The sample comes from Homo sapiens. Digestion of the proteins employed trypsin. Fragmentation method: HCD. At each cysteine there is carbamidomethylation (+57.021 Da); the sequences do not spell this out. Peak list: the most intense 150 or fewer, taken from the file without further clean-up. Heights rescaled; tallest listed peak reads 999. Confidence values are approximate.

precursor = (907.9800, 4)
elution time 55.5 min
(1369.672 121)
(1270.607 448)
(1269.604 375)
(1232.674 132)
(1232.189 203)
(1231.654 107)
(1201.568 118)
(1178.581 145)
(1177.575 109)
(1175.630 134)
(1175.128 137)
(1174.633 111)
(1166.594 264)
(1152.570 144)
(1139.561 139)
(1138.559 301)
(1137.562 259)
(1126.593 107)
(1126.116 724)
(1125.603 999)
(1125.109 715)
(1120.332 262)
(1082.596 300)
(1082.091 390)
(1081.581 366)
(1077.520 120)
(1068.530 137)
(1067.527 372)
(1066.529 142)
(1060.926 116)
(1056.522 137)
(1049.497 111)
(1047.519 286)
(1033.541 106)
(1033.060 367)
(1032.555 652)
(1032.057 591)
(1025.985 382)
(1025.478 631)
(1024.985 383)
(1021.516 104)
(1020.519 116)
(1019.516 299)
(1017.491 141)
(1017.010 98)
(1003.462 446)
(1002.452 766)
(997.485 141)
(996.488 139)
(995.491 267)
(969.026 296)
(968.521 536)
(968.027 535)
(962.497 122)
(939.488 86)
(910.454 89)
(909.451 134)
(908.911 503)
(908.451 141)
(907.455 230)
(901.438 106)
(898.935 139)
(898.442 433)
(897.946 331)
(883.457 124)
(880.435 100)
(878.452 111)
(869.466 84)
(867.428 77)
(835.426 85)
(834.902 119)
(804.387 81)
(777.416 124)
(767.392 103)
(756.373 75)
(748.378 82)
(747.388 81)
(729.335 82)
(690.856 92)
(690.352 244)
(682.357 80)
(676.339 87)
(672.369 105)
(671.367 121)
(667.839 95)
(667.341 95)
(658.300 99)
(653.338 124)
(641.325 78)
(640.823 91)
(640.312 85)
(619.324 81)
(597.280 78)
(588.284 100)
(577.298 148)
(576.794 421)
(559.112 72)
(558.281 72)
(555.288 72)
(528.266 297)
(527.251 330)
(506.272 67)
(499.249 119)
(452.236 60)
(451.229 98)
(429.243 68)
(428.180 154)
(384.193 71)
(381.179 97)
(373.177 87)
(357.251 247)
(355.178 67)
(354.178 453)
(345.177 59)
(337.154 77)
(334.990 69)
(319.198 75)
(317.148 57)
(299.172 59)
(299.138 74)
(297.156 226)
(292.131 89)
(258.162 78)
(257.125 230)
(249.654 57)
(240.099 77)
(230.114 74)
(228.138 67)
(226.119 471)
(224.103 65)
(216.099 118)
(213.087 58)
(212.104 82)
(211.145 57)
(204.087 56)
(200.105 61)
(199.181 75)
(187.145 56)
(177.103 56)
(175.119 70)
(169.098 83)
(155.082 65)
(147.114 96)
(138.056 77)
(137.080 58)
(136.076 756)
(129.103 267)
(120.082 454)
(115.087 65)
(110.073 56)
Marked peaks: y1+ +K 147.114 | y3+ +TA 319.198 | y5+ +YD 597.280 | y7+ +GI 767.392 | y7++ 384.193 | y9+ +YF 1077.520 | y17++ 968.027 | y18++ +Q 1032.057 | y19++ +V 1081.581 | y20++ +S 1125.109 | y21++ +V 1174.633 | y22++ +N 1231.654 | b4+ 373.177 | b6+ +KG 558.281 | b7+ +L 671.367 | b9+ +YQ 962.497 | b10+ +G 1019.516 | b11+ +F 1166.594 | b12++ +N 640.823 | b13++ +V 690.352 | y1-H2O+ 129.103 | y11-H2O+ 1201.568 | b17-NH3++ 867.428 | a4+ 345.177 | internal-QGI 299.172 | F immonium 120.082 | Y immonium 136.076 | Y immonium isotope 137.080 | b12++ isotope 641.325 | b7+ isotope 672.369 | b13++ isotope 690.856 | y17++ isotope 968.521 | y17++ 2nd isotope 969.026 | b10+ isotope 1020.519 | b10+ 2nd isotope 1021.516 | y18++ isotope 1032.555 | y18++ 2nd isotope 1033.060 | y19++ isotope 1082.091 | y19++ 2nd isotope 1082.596 | y20++ isotope 1125.603 | y21++ isotope 1175.128 | y21++ 2nd isotope 1175.630
Call: SDGIKGLYQGFNVSVQGIIIYRAAYFGIYDTAK picked at isotope +1
Assignment confidence: good
Not ruled out: none found
Mods: none | Molecular formula: C169H255N41O48 | Calculated monoisotopic mass: 3626.8773 Da | Cleavages seen: 16 of 32 | Protein: ADP/ATP translocase 2 (SLC25A5, P05141) | Residues: 167-199 | Neutral mass: 3627.891 Da (M+1 peak)